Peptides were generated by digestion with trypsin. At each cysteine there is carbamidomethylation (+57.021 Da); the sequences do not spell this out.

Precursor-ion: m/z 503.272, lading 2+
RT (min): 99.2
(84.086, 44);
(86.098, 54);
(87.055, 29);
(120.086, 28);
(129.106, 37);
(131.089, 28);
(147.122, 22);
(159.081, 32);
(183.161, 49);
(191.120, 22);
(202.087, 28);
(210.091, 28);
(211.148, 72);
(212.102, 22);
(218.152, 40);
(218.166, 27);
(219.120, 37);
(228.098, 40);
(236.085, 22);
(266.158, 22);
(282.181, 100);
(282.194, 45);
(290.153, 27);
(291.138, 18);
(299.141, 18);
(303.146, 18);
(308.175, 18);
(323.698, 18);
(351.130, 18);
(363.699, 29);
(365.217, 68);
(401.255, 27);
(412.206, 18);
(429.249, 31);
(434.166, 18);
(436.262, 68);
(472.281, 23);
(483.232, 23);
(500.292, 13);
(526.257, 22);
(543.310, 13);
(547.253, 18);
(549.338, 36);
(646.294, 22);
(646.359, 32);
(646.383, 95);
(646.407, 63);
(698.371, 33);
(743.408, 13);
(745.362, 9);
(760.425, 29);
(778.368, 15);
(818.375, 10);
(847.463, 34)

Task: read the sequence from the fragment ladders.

For precursor m/z 503.272 and charge 2+: neutral mass 1004.529 Da.

y series (read from the C-terminus; start 19.018, water plus a proton):
y2 218.152: +199.134 = possibly A + K (order not shown)
y3 365.217: +147.065 = F
y4 436.262: +71.045 = A
y5 549.338: +113.076 = L/I
y6 646.383: +97.045 = P
y7 760.425: +114.042 = N
y8 847.463: +87.038 = S
Interval from the last y ion to the full peptide (MH+): 158.07 = possibly A + S, or G + T (order not shown)

Reading, N- to C-terminus: (158.07 Da)SNPLAF(199.134 Da) (unresolved stretches are given as masses). L is written for L/I.

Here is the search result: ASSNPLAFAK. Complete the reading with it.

- AS: calculated 158.069, observed 158.07
- AK: calculated 199.132, observed 199.134
Whole peptide: calculated 1004.529 Da, measured 1004.529.

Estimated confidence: firm
Annotated peaks:
86.098 → Imm-L/I
87.055 → Imm-N
218.152 → y2
228.098 → b3-H2O
282.181 → internal PLA
323.698 → y6++
365.217 → y3
429.249 → internal PLAF
436.262 → y4
549.338 → y5
646.383 → y6
743.408 → y7-NH3
760.425 → y7
847.463 → y8